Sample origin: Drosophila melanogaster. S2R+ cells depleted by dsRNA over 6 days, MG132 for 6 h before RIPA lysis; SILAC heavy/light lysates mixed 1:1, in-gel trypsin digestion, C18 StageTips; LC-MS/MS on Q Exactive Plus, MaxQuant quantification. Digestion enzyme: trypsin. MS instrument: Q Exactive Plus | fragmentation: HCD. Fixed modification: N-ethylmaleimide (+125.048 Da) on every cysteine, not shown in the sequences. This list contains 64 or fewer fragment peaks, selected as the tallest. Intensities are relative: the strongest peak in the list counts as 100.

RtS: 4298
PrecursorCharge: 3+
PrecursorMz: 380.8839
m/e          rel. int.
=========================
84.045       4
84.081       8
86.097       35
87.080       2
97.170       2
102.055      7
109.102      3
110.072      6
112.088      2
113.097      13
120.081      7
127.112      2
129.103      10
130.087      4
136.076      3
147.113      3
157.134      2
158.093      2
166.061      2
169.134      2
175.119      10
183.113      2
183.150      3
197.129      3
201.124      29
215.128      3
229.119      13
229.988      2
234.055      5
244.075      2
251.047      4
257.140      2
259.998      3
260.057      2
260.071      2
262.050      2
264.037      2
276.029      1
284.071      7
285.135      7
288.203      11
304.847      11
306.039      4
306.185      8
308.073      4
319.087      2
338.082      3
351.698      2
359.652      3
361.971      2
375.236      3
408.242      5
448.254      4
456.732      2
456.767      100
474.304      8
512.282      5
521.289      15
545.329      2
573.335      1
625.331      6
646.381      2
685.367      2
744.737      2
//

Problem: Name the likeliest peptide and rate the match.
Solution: VEPLREELR
P(correct): 99%
Alternative assignments: none in contention

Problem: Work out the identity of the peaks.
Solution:
  456.767 y7++
  86.097 immonium L/I
  201.124 a2
  521.289 y8++
  229.119 b2
  288.203 y2
  304.847 y7+++
  175.119 y1
  102.055 immonium E
  625.331 PLREE internal
  408.242 y6++
  512.282 y8-H2O++
  448.254 y7-NH3++
  84.045 immonium E-H2O
  351.698 y5++
  158.093 y1-NH3
  112.088 immonium R-NH3
  685.367 y5-NH3